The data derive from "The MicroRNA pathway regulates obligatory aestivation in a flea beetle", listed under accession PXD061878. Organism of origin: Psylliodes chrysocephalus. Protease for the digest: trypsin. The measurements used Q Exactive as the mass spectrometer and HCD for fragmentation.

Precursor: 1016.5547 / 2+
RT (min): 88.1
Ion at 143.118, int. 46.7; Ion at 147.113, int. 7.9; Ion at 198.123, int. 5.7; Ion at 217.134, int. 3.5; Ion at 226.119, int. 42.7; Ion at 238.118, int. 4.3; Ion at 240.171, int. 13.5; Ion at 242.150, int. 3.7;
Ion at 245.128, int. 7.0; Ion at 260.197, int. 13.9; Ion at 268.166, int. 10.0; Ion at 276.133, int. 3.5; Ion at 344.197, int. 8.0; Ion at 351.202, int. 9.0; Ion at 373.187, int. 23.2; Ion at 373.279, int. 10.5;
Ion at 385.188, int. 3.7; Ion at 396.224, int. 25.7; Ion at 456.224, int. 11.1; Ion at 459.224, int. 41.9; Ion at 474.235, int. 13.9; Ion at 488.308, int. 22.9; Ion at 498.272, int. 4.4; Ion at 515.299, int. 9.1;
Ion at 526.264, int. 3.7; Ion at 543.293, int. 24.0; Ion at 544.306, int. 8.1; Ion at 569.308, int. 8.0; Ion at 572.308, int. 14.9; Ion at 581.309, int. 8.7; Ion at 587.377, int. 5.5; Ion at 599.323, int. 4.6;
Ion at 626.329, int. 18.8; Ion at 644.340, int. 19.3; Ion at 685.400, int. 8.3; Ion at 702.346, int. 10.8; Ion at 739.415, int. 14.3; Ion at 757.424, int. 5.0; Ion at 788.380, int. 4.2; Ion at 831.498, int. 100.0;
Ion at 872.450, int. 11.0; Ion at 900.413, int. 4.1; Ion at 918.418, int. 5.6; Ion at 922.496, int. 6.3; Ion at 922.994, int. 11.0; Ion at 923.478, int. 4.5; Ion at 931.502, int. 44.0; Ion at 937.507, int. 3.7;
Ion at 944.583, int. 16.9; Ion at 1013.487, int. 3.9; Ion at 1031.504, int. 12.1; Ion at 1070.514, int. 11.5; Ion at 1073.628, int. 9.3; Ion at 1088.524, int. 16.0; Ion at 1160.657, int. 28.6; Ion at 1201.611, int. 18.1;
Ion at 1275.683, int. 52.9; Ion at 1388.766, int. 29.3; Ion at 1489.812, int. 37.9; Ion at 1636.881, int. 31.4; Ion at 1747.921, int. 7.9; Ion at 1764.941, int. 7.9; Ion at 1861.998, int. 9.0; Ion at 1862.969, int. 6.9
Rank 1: (cam)-LPQFTIDSEIPFVDILK (75%)
Marked peaks: 147.113 is y1, 260.197 is y2, 373.279 is y3, 488.308 is y4, 587.377 is y5, 831.498 is y7, 944.583 is y8, 1073.628 is y9, 1160.657 is y10, 1275.683 is y11, 1388.766 is y12, 1489.812 is y13, 1636.881 is y14, 1764.941 is y15, 1861.998 is y16, 931.502 is y16++, 268.166 is b2, 396.224 is b3, 543.293 is b4, 644.340 is b5, 757.424 is b6, 872.450 is b7, 1088.524 is b9, 1201.611 is b10, 1747.921 is y15-NH3, 922.496 is y16-H2O++, 922.994 is y16-NH3++, 526.264 is b4-NH3, 626.329 is b5-H2O, 739.415 is b6-H2O, 1070.514 is b9-H2O, 143.118 is a1, 240.171 is a2, 515.299 is a4, 198.123 is int PQ-CO, 217.134 is int PF-CO, 226.119 is int PQ, 245.128 is int PF, 276.133 is int QF, 344.197 is int PFV, 373.187 is int PQF, 459.224 is int PFVD, 474.235 is int PQFT, 572.308 is int PFVDI, 702.346 is int PQFTID